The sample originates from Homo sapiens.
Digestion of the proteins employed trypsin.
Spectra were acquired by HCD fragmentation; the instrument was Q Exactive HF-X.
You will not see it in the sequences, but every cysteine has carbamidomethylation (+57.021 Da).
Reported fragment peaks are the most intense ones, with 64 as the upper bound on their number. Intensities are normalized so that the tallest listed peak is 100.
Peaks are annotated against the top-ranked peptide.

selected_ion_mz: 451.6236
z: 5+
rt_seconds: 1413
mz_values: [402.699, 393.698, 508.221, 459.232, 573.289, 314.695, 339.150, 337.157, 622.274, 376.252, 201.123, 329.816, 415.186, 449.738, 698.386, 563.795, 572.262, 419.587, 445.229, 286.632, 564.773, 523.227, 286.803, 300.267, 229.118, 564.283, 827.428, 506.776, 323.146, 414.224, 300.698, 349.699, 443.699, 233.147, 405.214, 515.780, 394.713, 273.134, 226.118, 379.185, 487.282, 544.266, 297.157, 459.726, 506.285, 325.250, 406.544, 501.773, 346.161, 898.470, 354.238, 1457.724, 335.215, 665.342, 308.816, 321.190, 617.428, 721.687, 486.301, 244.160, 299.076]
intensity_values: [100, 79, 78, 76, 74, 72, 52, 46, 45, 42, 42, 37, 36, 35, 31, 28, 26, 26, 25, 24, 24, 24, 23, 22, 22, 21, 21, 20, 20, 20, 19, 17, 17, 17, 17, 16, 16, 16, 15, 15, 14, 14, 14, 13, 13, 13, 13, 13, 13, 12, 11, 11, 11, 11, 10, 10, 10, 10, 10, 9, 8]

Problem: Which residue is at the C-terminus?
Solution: K, lysine.

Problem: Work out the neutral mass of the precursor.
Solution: Multiplying (m/z − 1.00728) by 5 gives a neutral mass of 2253.082 Da.

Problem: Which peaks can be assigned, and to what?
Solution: y3+ +PQK[+4.0251] 376.252; y5++ +HQ 321.190; y6+ +G 698.386; y6++ 349.699; y7+ +E 827.428; y7++ 414.224; y8+ +A 898.470; y8++ 449.738; y9++ +L 506.285; y10++ +D 563.795; b2+ +R[+6.0201]R[+6.0201] 325.250; b6++ 443.699; b7++ +E 508.221; b7+++ 339.150; b8++ +L 564.773; b9++ +D 622.274; b9+++ 415.186; y4-H2O+ 486.301; y4-NH3+ 487.282; y7-H2O++ 405.214; b5-H3PO4++ 314.695; b6-H3PO4++ 394.713; b7-H3PO4++ 459.232; b8-H3PO4++ 515.780; b9-H3PO4++ 573.289; b11-H3PO4++ 665.342; LD-CO internal 201.123; QP internal 226.118; LD internal 229.118; GHQ internal 323.146

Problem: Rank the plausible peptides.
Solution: R[+6.0201]R[+6.0201]PS[+79.9663]HCELDLAEGHQPQK[+4.0251]
Chance of being right: 0.99

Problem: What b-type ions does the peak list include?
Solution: b2, b6, b7, b8 and b9.